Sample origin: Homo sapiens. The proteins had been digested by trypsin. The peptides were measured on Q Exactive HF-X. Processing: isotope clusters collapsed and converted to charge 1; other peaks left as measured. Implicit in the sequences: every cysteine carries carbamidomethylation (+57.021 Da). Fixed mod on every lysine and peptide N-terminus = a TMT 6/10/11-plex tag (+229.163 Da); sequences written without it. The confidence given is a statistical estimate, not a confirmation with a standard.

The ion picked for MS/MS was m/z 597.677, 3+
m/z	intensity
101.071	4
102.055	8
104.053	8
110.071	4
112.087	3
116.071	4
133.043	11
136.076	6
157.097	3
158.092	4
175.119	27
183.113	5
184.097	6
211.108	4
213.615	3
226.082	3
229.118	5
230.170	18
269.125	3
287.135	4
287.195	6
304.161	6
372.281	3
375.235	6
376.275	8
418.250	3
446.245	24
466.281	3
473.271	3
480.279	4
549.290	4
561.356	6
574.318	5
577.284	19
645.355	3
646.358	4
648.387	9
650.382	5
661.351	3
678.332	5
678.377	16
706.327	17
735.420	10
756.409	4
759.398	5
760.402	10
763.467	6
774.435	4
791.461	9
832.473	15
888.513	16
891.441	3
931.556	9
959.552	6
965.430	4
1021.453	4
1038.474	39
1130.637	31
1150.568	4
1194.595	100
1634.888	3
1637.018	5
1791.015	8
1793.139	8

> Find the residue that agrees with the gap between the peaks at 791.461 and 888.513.
Difference 97.052, in line with proline (P) (residue mass 97.053).

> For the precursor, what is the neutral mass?
It is 1790.009 Da, since (m/z − 1.00728) × 3 gives that value.

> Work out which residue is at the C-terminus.
Lysine (K).

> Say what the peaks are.
immonium Q	101.071
immonium E	102.055
immonium R-NH3	112.087
immonium Y	136.076
tag ion	230.170
y1	376.275
b6(2+)	480.279
y3	561.356
y4	648.387
a3	650.382
b3-NH3	661.351
b3	678.377
y5	735.420
a4	763.467
b4-NH3	774.435
b4	791.461
y6	832.473
b5	888.513
a6	931.556
b6	959.552
precursor	1791.015

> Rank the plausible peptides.
RYELPAPSSGQK (prob. 99%)

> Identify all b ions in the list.
b3, b4, b5 and b6.

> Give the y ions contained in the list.
y1, y3, y4, y5 and y6.